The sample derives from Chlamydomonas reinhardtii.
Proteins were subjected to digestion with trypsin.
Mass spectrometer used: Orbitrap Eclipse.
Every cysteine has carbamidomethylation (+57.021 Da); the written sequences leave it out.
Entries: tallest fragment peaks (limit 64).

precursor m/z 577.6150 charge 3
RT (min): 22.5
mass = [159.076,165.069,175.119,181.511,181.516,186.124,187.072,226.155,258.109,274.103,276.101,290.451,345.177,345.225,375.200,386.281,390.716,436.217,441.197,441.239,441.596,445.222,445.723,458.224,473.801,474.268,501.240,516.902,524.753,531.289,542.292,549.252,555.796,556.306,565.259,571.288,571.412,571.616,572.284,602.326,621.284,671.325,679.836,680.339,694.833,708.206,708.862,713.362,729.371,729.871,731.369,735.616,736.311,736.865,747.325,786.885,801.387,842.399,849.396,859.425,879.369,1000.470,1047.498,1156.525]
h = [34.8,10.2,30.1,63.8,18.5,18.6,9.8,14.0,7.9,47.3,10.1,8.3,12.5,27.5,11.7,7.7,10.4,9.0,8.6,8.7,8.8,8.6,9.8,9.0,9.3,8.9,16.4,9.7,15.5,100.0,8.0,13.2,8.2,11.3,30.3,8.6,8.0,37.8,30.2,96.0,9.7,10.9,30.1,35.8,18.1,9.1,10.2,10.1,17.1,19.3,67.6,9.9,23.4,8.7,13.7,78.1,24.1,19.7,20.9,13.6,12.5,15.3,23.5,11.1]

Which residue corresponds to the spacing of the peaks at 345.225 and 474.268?
Spacing 129.043 -> glutamate (E), residue mass 129.043.

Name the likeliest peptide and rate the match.
SADVGKGEAGQEAGEAVR (very strong, 98%)

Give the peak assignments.
531.289 → y5+
602.326 → y6+
786.885 → y16++
731.369 → y7+
274.103 → b3+
571.616 → prec-H2O+++
680.339 → y14++ 13C
159.076 → b2+
565.259 → b12++
175.119 → y1+
679.836 → y14++
345.225 → y3+
842.399 → y8-NH3+
729.871 → y15++ 13C
186.124 → internal GK
729.371 → y15++
1000.470 → b11+
859.425 → y8+
1156.525 → y12-NH3+
671.325 → y14-NH3++
713.362 → y7-H2O+
187.072 → internal AD
474.268 → y4+
258.109 → internal QE